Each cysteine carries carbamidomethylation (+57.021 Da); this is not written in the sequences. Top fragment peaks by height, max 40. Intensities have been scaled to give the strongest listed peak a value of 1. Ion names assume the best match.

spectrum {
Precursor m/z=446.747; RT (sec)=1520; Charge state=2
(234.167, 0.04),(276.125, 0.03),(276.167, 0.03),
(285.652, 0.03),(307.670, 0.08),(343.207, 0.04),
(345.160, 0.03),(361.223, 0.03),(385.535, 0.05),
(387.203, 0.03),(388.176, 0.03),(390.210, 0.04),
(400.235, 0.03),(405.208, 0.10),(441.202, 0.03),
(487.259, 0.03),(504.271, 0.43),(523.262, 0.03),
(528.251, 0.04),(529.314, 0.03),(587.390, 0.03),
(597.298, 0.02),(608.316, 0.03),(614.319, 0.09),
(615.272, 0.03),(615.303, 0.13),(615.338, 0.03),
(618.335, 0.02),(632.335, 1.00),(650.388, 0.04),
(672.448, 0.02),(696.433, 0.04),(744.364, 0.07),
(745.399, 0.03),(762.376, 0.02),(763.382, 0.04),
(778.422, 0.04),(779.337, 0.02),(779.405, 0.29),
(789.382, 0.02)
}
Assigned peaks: y2 = 276.167; y3 = 405.208; y4 = 504.271; y5 = 632.335; y6 = 779.405; y6 2+ = 390.210; y3-H2O = 387.203; y5-H2O = 614.319; y5-NH3 = 615.303; y5-H2O 2+ = 307.670; y6-NH3 = 762.376; a3 = 361.223
Peptide matches:
- LFQVETR | high
Modifications: none; Calculated monoisotopic mass: 891.4814 Da; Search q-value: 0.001

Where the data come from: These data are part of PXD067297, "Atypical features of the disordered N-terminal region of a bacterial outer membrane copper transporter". Origin (species): Caulobacter vibrioides NA1000. Protease used: trypsin. Instrument | timsTOF Pro.